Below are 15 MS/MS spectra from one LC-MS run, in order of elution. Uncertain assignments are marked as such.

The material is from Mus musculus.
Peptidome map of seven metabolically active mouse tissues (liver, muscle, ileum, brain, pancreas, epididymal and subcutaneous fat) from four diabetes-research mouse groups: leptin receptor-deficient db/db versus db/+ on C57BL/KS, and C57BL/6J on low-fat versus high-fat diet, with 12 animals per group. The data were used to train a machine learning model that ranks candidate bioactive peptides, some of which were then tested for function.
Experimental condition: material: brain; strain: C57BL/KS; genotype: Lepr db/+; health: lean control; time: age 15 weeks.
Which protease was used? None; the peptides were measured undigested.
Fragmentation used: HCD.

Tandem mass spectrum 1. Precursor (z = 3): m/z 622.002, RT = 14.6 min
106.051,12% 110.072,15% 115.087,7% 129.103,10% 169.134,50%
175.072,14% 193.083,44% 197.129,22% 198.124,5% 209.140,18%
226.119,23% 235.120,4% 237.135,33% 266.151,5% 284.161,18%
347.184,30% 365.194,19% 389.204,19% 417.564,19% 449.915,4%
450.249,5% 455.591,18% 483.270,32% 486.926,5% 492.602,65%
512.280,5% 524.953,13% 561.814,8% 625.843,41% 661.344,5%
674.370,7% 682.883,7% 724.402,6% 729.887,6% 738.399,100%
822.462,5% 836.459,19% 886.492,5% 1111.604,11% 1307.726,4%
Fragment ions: 106.051 [y1]; 193.083 [y2]; 389.204 [y4]; 237.135 [b2]; 365.194 [b3]; 661.344 [b6]; 886.492 [b8]; 512.280 [b9²⁺]; 561.814 [b10²⁺]; 625.843 [b11²⁺]; 674.370 [b12²⁺]; 738.399 [b13²⁺]; 836.459 [b15²⁺]; 175.072 [y2-H2O]; 347.184 [b3-H2O]; 729.887 [b13-NH3²⁺]; 209.140 [a2]; 169.134 [internal-PV-CO]; 197.129 [internal-PV]; 198.124 [internal-QP-CO]; 226.119 [internal-QP]; 235.120 [internal-PH]; 266.151 [internal-PVS-H2O]; 284.161 [internal-PVS]; 110.072 [imm. H]
Candidates, best first:
1) HVQPQAKPHVQPQPVSS 99%
Monoisotopic mass: 1862.9751 Da; Backbone bonds with an ion: 11 of 16

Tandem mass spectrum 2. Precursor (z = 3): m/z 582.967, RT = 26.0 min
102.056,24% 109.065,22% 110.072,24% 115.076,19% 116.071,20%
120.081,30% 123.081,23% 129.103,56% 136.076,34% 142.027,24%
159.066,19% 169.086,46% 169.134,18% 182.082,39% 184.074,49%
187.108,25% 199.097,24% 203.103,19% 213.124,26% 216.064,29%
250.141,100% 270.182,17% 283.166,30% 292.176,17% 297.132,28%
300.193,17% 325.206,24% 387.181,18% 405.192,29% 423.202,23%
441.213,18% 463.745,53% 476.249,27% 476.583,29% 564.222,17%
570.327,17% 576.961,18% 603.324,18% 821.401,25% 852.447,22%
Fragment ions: 821.401 [y7]; 250.141 [b4²⁺]; 463.745 [b8²⁺]; 576.961 [precursor-H2O³⁺]; 102.056 [imm. E]
Candidates, best first:
1) RRADQLADESLESTR 60%

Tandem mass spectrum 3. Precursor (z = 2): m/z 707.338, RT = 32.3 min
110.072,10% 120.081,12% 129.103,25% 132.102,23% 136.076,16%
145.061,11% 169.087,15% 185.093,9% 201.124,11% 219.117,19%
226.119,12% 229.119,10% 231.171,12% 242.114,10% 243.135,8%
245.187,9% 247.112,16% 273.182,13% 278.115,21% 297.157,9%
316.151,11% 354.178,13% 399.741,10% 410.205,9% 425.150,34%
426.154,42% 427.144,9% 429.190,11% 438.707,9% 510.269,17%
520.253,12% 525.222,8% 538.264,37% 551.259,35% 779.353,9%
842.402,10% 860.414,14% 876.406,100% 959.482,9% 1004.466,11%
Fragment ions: 551.259 [y6]; 779.353 [y8]; 876.406 [y9]; 438.707 [y9²⁺]; 1004.466 [y11]; 185.093 [b2]; 242.114 [b3]; 410.205 [b5]; 538.264 [b7]; 520.253 [b7-H2O]; 510.269 [a7]; 226.119 [internal-GPA]; 297.157 [internal-PAGA]; 110.072 [imm. H]
Candidates, best first:
1) PSGPAGAPPMPGGPHS 90%
Monoisotopic mass: 1412.6507 Da; Backbone bonds with an ion: 6 of 15

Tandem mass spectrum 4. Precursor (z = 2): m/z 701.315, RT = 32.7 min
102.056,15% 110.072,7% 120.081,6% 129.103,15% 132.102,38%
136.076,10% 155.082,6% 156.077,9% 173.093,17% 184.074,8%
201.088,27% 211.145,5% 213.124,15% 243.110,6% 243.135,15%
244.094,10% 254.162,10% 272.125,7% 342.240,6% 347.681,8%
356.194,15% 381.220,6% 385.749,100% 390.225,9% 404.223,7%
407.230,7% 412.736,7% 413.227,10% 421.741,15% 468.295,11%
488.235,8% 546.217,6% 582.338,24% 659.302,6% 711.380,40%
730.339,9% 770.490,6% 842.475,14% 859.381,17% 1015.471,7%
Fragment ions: 156.077 [y1]; 243.110 [y2]; 546.217 [y5]; 659.302 [y6]; 730.339 [y7]; 859.381 [y8]; 1015.471 [y10]; 201.088 [b2]; 272.125 [b3]; 173.093 [a2]; 244.094 [internal-ADG]; 102.056 [imm. E]; 110.072 [imm. H]
Candidates, best first:
1) AEADGVEALDSTSH 99%
Monoisotopic mass: 1400.6056 Da; Backbone bonds with an ion: 9 of 13

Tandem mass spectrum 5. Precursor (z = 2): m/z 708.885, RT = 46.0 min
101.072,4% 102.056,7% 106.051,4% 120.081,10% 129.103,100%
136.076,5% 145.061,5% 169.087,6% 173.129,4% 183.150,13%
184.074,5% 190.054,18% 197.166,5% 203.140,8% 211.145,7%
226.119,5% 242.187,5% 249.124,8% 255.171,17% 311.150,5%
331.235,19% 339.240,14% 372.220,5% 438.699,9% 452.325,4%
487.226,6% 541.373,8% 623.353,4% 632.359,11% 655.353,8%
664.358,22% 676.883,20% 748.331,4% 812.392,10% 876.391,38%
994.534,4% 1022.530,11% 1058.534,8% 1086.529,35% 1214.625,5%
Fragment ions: 203.140 [y2]; 331.235 [y3]; 541.373 [y5]; 190.054 [b1]; 748.331 [b6]; 876.391 [b7]; 438.699 [b7²⁺]; 487.226 [b8²⁺]; 1086.529 [b9]; 1214.625 [b10]; 664.358 [b11²⁺]; 812.392 [b7-CH4SO]; 1022.530 [b9-CH4SO]; 655.353 [b11-H2O²⁺]; 1058.534 [a9]; 676.883 [precursor-CH4SO²⁺]; 339.240 [internal-PIK]; 452.325 [internal-PIKL]; 101.072 [imm. Q]
Candidates, best first:
1) [Acetyl]-M[Oxidation]DTSRVQPIKLA 99%
Monoisotopic mass: 1415.7443 Da; Backbone bonds with an ion: 7 of 11

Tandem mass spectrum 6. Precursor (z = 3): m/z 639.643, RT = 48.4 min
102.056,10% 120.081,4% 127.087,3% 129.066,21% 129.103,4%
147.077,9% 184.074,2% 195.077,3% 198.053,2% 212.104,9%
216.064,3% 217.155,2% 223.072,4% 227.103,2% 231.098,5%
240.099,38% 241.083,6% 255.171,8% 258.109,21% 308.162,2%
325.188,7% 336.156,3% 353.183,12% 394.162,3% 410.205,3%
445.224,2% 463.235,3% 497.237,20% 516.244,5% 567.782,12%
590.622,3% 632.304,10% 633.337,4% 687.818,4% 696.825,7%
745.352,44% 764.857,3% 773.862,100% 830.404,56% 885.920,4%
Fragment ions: 231.098 [y2]; 633.337 [y5]; 567.782 [y9²⁺]; 632.304 [y10²⁺]; 696.825 [y11²⁺]; 745.352 [y12²⁺]; 773.862 [y13²⁺]; 516.244 [y13³⁺]; 830.404 [y14²⁺]; 258.109 [b2]; 687.818 [y11-H2O²⁺]; 764.857 [y13-H2O²⁺]; 885.920 [y15-NH3²⁺]; 240.099 [b2-H2O]; 241.083 [b2-NH3]; 353.183 [b3-H2O]; 410.205 [b4-H2O]; 102.056 [a1]; 227.103 [internal-PE]; 120.081 [imm. F]
Candidates, best first:
1) EQLGPEESREEVRFPD 99%
Monoisotopic mass: 1915.8912 Da; Backbone bonds with an ion: 8 of 15

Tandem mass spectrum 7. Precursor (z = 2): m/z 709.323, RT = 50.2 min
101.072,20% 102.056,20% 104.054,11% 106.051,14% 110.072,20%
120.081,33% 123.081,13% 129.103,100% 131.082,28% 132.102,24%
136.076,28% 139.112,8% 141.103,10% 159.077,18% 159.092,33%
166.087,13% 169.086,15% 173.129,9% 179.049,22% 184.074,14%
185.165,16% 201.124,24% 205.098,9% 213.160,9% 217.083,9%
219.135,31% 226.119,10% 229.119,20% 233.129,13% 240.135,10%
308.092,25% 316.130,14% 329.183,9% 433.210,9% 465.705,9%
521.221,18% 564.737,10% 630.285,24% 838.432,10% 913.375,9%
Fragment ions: 132.102 [y1]; 219.135 [y2]; 630.285 [y10²⁺]; 159.077 [b2]; 201.124 [y2-H2O]; 329.183 [y3-H2O]; 131.082 [a2]; 101.072 [imm. Q]; 104.054 [imm. M]; 136.076 [imm. Y]
Candidates, best first:
1) SAPYMRSM[Oxidation]MQSL 40%
2) SAPYM[Oxidation]RSMMQSL 30%
3) SAPYMRSMM[Oxidation]QSL 20%

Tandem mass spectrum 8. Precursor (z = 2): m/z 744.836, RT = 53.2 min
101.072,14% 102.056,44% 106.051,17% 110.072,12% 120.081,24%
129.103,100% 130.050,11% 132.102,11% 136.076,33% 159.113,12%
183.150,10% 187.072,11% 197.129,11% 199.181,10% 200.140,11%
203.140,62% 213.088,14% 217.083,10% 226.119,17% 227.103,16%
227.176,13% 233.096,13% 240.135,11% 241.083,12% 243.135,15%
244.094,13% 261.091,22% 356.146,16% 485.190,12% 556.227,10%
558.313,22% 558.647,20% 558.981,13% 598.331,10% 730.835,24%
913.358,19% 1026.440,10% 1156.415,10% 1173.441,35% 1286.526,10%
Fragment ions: 203.140 [y2]; 261.091 [b2]; 1173.441 [b11]; 1286.526 [b12]; 1156.415 [b11-NH3]; 233.096 [a2]; 102.056 [imm. E]
Candidates, best first:
1) MEPEEEANGGEILA 60%

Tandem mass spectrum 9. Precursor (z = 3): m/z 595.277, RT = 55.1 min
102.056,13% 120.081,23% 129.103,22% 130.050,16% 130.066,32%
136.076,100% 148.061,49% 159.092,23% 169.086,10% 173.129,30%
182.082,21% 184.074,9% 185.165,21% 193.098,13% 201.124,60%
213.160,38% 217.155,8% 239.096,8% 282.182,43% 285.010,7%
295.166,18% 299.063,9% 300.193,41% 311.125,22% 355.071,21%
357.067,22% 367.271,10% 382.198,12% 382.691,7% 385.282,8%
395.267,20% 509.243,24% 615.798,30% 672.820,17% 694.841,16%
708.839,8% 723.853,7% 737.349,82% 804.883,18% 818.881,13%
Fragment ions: 148.061 [y1]; 311.125 [y2]; 509.243 [b8²⁺]; 615.798 [b10²⁺]; 708.839 [b11²⁺]; 737.349 [b12²⁺]; 818.881 [b13²⁺]; 130.050 [y1-H2O]; 102.056 [a1]; 120.081 [imm. F]; 136.076 [imm. Y]; 159.092 [imm. W]
Candidates, best first:
1) ERRPFSEDVNWGYE 90%
Monoisotopic mass: 1782.7962 Da; Backbone bonds with an ion: 5 of 13

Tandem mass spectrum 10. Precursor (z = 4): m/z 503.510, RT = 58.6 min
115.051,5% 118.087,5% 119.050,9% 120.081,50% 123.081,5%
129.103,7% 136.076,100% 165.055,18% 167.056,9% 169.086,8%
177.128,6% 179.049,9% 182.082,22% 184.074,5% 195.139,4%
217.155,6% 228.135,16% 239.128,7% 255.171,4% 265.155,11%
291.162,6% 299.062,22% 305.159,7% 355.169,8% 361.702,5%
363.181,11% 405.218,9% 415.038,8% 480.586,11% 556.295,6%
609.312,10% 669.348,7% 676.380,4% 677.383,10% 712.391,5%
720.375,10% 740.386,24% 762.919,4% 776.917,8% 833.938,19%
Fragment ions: 182.082 [y1]; 609.312 [b5]; 305.159 [b5²⁺]; 361.702 [b6²⁺]; 405.218 [b7²⁺]; 720.375 [b12²⁺]; 480.586 [b12³⁺]; 776.917 [b13²⁺]; 833.938 [b14²⁺]; 556.295 [b14³⁺]; 228.135 [internal-IN]; 136.076 [imm. Y]
Candidates, best first:
1) SDRLHISPDRVYINYY 90%
Monoisotopic mass: 2009.9959 Da; Backbone bonds with an ion: 7 of 15

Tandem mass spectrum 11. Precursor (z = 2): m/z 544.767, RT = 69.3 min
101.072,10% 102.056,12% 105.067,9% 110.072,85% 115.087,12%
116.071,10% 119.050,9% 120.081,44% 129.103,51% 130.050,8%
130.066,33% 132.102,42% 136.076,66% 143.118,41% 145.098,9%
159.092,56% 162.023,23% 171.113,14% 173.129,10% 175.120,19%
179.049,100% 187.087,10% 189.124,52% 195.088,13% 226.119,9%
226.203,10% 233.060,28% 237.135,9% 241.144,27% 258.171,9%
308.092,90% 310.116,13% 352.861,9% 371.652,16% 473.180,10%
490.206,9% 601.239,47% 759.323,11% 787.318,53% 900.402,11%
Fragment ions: 132.102 [y1]; 189.124 [y2]; 195.088 [b2]; 310.116 [b3]; 473.180 [b4]; 601.239 [b5]; 787.318 [b6]; 900.402 [b7]; 171.113 [y2-H2O]; 759.323 [a6]; 101.072 [imm. Q]; 110.072 [imm. H]; 136.076 [imm. Y]; 159.092 [imm. W]
Candidates, best first:
1) GHDYQWIGL 99%
Monoisotopic mass: 1087.5087 Da; Backbone bonds with an ion: 7 of 8

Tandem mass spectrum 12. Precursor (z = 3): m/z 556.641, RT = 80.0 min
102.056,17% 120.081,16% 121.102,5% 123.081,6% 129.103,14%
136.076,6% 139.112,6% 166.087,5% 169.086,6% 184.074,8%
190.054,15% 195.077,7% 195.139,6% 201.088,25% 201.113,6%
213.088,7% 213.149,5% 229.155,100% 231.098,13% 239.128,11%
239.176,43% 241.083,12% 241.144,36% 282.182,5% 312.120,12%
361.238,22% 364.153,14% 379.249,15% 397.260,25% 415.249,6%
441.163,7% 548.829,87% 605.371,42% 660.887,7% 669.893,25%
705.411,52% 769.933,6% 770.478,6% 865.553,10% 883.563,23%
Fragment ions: 548.829 [y9²⁺]; 605.371 [y10²⁺]; 669.893 [y11²⁺]; 705.411 [y12²⁺]; 769.933 [y13²⁺]; 660.887 [y11-H2O²⁺]; 241.083 [b2-H2O]; 312.120 [b3-H2O]; 441.163 [b4-H2O]; 102.056 [a1]; 231.098 [a2]
Candidates, best first:
1) EEAEIPRELIERLA 90%
Monoisotopic mass: 1666.8890 Da; Backbone bonds with an ion: 5 of 13

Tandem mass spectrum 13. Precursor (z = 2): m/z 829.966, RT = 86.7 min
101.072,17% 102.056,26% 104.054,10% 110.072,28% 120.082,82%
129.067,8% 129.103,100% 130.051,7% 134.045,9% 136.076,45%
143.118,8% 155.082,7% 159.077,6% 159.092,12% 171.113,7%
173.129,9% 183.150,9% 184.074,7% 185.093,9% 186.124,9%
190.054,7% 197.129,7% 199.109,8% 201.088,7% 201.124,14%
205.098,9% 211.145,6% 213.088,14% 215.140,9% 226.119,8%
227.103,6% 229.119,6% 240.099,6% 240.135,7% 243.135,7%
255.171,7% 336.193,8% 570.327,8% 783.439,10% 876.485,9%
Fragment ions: 336.193 [y3]; 876.485 [y9]; 783.439 [b7]; 171.113 [y2-H2O]; 186.124 [a2]; 101.072 [imm. Q]; 120.082 [imm. F]
Candidates, best first:
1) NVKQVDVPTLTGAFGI 60%

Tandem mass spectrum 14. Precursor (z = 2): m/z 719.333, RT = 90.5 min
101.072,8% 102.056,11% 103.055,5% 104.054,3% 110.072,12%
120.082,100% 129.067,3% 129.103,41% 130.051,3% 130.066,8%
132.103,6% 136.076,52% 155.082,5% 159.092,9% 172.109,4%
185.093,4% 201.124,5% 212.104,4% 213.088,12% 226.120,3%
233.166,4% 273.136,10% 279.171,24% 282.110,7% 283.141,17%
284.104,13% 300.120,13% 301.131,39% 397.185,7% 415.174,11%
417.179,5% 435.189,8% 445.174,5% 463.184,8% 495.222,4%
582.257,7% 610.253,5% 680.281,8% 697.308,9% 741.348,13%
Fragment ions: 132.103 [y1]; 279.171 [y2]; 741.348 [y6]; 301.131 [b2]; 415.174 [b3]; 697.308 [b6]; 284.104 [b2-NH3]; 680.281 [b6-NH3]; 273.136 [a2]; 155.082 [internal-PG]; 185.093 [internal-PD-CO]; 212.104 [internal-NP]; 213.088 [internal-PD]; 226.120 [internal-QP]; 282.110 [internal-PDS-H2O]; 283.141 [internal-PGQ]; 300.120 [internal-PDS]; 397.185 [internal-NPGQ]; 463.184 [internal-PDSY]; 495.222 [internal-PGQPD]; 582.257 [internal-PGQPDS]; 610.253 [internal-PDSYF]; 101.072 [imm. Q]; 120.082 [imm. F]; 136.076 [imm. Y]; 159.092 [imm. W]
Candidates, best first:
1) NWNPGQPDSYFL 90%
Monoisotopic mass: 1436.6361 Da; Backbone bonds with an ion: 5 of 11

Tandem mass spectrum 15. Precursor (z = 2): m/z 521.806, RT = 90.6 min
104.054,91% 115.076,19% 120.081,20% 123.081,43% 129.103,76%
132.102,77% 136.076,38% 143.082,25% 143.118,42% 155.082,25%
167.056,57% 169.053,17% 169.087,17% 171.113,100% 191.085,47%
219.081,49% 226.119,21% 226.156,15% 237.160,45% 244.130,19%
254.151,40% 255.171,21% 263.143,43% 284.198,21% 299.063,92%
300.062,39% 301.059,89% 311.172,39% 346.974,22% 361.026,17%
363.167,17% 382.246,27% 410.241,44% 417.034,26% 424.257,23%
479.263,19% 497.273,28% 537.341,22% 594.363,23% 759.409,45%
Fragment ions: 132.102 [y1]; 263.143 [y2]; 759.409 [y8]; 171.113 [b2]; 284.198 [b3]; 537.341 [b6]; 594.363 [b7]; 143.118 [a2]; 226.119 [internal-GVS-H2O]; 244.130 [internal-GVS]; 254.151 [internal-PGV]; 311.172 [internal-PGVG]; 410.241 [internal-PGVGV]; 497.273 [internal-PGVGVS]; 104.054 [imm. M]
Candidates, best first:
1) VALPGVGVSML 99%
Monoisotopic mass: 1041.5893 Da; Backbone bonds with an ion: 6 of 10